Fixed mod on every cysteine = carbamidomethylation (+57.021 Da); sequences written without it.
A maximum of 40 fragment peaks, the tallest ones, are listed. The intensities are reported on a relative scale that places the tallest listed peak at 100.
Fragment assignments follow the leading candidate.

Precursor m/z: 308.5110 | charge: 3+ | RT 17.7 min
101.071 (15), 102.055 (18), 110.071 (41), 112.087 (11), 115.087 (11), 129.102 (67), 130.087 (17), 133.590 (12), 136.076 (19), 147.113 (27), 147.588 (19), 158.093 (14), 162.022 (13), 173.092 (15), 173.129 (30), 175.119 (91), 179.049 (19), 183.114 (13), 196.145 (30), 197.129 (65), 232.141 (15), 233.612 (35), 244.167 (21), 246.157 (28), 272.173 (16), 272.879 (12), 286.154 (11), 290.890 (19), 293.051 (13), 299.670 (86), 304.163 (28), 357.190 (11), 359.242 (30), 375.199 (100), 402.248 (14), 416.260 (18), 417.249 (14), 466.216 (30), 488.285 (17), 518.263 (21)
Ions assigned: 110.071 Imm-H, 112.087 Imm-R-17, 147.588 b2^2, 158.093 y1-17, 175.119 y1, 233.612 b4^2, 246.157 y2, 359.242 y3, 466.216 b4
ID: RHGDVIAR
Est. probability: 99%
Competing matches: nothing close
Modified residues: none
Bond coverage: 5 of 7
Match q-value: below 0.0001
Precursor neutral mass: 922.511 Da
Residues whose order the peaks leave open: R1-H2, G3-D4

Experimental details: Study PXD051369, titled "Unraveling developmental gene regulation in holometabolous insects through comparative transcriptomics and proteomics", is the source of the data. Sampled organism(s): Bombyx mori. The sample: material: whole animal; time: pupa, day 3 post-pupation; stage: pupa. Digestion enzyme: trypsin. For these measurements the instrument was Orbitrap Exploris 480 and fragmentation was done by HCD.